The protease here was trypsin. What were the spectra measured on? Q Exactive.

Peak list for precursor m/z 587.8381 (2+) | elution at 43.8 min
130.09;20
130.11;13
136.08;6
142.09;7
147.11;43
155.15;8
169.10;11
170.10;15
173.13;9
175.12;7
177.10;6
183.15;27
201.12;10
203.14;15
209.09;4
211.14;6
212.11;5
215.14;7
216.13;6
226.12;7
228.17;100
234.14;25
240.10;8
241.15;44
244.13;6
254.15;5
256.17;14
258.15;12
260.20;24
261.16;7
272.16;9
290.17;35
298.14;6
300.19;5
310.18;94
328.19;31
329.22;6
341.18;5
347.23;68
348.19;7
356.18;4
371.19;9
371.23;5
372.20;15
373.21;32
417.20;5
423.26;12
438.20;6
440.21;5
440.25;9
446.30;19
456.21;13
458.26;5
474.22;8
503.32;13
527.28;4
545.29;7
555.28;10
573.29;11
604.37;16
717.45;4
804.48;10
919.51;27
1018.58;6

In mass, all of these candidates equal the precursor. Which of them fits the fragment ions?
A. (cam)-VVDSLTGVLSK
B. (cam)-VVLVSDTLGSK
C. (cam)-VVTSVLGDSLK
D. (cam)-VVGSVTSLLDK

(A)

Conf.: 0.85
Fragment assignments: 147.11: y1 | 234.14: y2 | 347.23: y3 | 446.30: y4 | 503.32: y5 | 604.37: y6 | 717.45: y7 | 804.48: y8 | 919.51: y9 | 1018.58: y10 | 256.17: b2 | 371.19: b3 | 130.09: y1-NH3 | 216.13: y2-H2O | 329.22: y3-H2O | 440.21: b4-H2O | 228.17: a2 | 254.15: LTG-H2O internal | 258.15: TGV internal | 272.16: LTG internal | 300.19: VLS internal | 371.23: LTGV internal | 417.20: DSLT internal